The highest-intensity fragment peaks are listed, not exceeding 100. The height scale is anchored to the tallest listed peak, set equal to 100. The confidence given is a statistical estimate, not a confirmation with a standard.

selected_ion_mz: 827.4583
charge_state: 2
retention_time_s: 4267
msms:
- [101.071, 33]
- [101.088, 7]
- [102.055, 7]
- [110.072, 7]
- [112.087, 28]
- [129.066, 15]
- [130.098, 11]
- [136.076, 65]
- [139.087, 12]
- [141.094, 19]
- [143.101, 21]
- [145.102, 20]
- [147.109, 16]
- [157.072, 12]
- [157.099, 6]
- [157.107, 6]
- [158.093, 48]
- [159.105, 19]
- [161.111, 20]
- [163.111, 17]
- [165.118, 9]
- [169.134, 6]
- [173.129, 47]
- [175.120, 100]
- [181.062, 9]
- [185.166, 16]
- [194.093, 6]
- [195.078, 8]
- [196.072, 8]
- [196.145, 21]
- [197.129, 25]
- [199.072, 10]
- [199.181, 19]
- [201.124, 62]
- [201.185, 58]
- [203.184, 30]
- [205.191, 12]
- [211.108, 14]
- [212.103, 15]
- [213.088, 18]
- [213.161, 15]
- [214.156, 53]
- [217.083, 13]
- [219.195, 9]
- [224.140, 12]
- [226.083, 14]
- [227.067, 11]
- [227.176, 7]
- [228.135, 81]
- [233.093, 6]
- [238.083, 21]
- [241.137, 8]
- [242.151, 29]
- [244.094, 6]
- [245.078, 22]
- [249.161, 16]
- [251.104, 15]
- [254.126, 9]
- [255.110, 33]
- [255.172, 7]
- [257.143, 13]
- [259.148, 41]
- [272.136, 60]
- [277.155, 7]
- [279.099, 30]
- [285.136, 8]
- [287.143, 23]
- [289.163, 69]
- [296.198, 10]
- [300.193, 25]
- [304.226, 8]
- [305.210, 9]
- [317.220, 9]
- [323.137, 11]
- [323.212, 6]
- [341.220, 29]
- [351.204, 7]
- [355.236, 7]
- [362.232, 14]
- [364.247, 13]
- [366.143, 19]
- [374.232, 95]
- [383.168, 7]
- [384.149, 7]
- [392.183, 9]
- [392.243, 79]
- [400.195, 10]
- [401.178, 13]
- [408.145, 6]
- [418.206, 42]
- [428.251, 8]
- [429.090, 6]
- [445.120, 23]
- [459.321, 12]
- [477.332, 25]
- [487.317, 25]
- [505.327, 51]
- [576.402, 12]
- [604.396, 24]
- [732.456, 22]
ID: [iTRAQ8plex]-SLVQIIYDENR
Confidence: leaning, 65%
Other possibilities: [iTRAQ8plex]-SIVQIIYDENR - doubtful, 35%
These differ only by I and L, which have the same mass.
Labelled peaks, taking the likeliest candidate: y1 at 175.120; y2 at 289.163; y3 at 418.206; b1 at 392.243; b2 at 505.327; b3 at 604.396; b4 at 732.456; y1-H2O at 157.107; y1-NH3 at 158.093; y2-NH3 at 272.136; y3-H2O at 400.195; y3-NH3 at 401.178; b2-H2O at 487.317; a1 at 364.247; a2 at 477.332; a3 at 576.402; int(LVQ) at 341.220; int(QII) at 355.236; int(IYD) at 392.183; int(YDE) at 408.145; imm. Q at 101.071; imm. E at 102.055; imm. R-NH3 at 112.087; imm. Y at 136.076; cleaved tag at 305.210

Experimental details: The sample is from Rattus rattus. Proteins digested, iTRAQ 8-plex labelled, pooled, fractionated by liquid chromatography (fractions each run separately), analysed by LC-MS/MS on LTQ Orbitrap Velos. The sample: material: INS-1E insulinoma cells; strain: INS-1E. Proteolysis: trypsin. The fragmentation method was HCD, and the measurements were made on LTQ Orbitrap Velos.